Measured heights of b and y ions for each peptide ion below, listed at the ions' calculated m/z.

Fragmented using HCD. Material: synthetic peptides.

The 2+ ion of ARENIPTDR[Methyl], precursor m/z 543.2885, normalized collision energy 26
189.135 819 y1
228.146 70 b2
357.188 40 b3
471.231 70 b4
502.262 360 y4
584.315 190 b5
615.346 60 y5
729.389 80 y6
782.416 40 b7
858.432 190 y7
897.442 999 b8

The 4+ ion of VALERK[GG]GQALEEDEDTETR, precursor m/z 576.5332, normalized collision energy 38
171.113 450 b2
175.119 320 y1
253.632 70 y4^2
276.167 979 y2
284.197 90 b3
405.209 579 y3
413.239 40 b4
498.783 70 b8^2
506.257 999 y4
534.301 110 b9^2
569.341 120 b5
590.844 50 b10^2
621.284 949 y5
655.365 100 b11^2
750.326 280 y6
811.478 60 b6
865.353 180 y7
994.396 50 y8
996.559 130 b8
1067.596 130 b9
1180.680 80 b10

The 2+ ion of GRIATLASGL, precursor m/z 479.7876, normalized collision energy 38
132.102 999 y1
189.123 809 y2
214.130 130 b2
276.155 150 y3
327.214 30 b3
398.251 100 b4
499.299 490 b5
612.383 809 b6
683.420 470 b7
770.452 230 b8
827.473 270 b9

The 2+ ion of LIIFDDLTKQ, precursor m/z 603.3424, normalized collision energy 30
147.076 130 y1
227.175 999 b2
275.171 220 y2
340.259 140 b3
376.219 120 y3
489.303 50 y4
490.258 110 y8^2
604.330 210 y5
717.382 40 b6
719.357 280 y6
866.425 629 y7
931.513 110 b8
979.509 889 y8
1092.594 60 y9

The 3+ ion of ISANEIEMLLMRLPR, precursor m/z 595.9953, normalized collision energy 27
201.123 140 b2
386.203 10 b4
515.246 20 b5
515.307 30 y8^2
579.828 150 y9^2
636.370 190 y10^2
700.891 140 y11^2
757.373 20 b7
757.907 280 b13^2
793.431 709 y13^2
836.947 999 y14^2

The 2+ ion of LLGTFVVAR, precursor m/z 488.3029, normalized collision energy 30
175.119 30 y1
227.175 150 b2
246.156 10 y2
284.197 30 b3
345.224 50 y3
444.293 90 y4
591.361 150 y5
692.409 80 y6
749.430 999 y7
862.515 170 y8

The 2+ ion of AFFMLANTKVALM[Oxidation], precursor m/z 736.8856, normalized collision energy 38
166.053 829 y1
219.113 999 b2
279.137 200 y2
350.174 60 y3
366.181 919 b3
449.243 70 y4
497.222 40 b4
577.338 120 y5
678.385 80 y6
792.428 100 y7
863.466 150 y8
976.550 90 y9
1107.590 30 y10
1123.597 40 b10
1194.634 20 b11

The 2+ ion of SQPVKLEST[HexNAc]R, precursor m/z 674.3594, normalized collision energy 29
175.119 20 y1
216.098 629 b2
313.151 60 b3
412.219 70 b4
468.753 100 y6^2
566.278 80 y3
566.814 999 y8^2
653.398 40 b6
695.321 120 y4
782.441 20 b7
808.405 280 y5
936.500 280 y6
1035.568 70 y7
1132.621 719 y8

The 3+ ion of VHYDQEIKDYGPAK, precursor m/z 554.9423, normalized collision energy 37
147.113 380 y1
218.150 120 y2
237.135 999 b2
315.203 320 y3
372.224 410 y4
389.708 100 y7^2
400.198 180 b3
446.250 50 y8^2
515.225 210 b4
535.287 569 y5
564.770 30 b9^2
574.801 50 y10^2
632.314 240 y11^2
643.283 170 b5
646.301 10 b10^2
650.314 689 y6
674.812 30 b11^2
713.846 170 y12^2
772.326 250 b6
778.409 569 y7
782.376 30 y13^2
885.410 80 b7
891.493 220 y8
1020.536 120 y9
1148.595 30 y10
1263.622 50 y11

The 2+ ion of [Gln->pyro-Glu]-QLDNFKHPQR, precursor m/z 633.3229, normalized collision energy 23
175.119 120 y1
303.178 20 y2
333.196 20 y5^2
340.150 20 b3
400.230 999 y3
406.730 60 y6^2
454.193 170 b4
463.751 360 y7^2
521.265 60 y8^2
537.289 919 y4
601.262 410 b5
665.384 190 y5
729.357 70 b6
812.453 30 y6
866.416 130 b7
1091.527 70 b9

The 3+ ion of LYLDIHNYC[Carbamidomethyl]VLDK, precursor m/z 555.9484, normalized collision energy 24
147.113 20 y1
262.140 30 y2
277.155 140 b2
375.224 10 y3
505.266 10 b4
524.748 70 y8^2
581.290 150 y9^2
634.323 20 y5
638.803 130 y10^2
695.345 999 y11^2
776.877 420 y12^2
797.386 10 y6
911.429 50 y7
1048.488 20 y8

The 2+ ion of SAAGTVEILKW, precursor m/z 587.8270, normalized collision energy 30
159.076 999 b2
205.097 440 y1
230.114 320 b3
287.135 70 b4
333.192 619 y2
388.183 80 b5
444.763 10 y7^2
446.276 220 y3
487.251 30 b6
508.792 20 y9^2
544.311 10 y10^2
559.360 130 y4
616.294 70 b7
688.403 310 y5
729.378 70 b8
787.471 200 y6
842.462 30 b9
888.519 120 y7
945.540 370 y8
1016.578 400 y9

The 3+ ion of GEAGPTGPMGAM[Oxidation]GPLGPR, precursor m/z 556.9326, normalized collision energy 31
175.119 120 y1
187.071 290 b2
258.108 70 b3
270.169 210 y5^2
272.172 60 y2
298.679 50 y6^2
315.130 60 b4
329.193 320 y3
372.197 110 y7^2
407.716 20 y8^2
442.277 170 y4
539.330 450 y5
550.273 100 y11^2
578.784 30 y12^2
596.352 999 y6
677.834 20 y14^2
743.387 230 y7
798.345 50 b9
814.424 50 y8
855.367 30 b10
871.445 140 y9
926.404 60 b11
1002.486 30 y10
1099.539 20 y11
1130.460 20 b13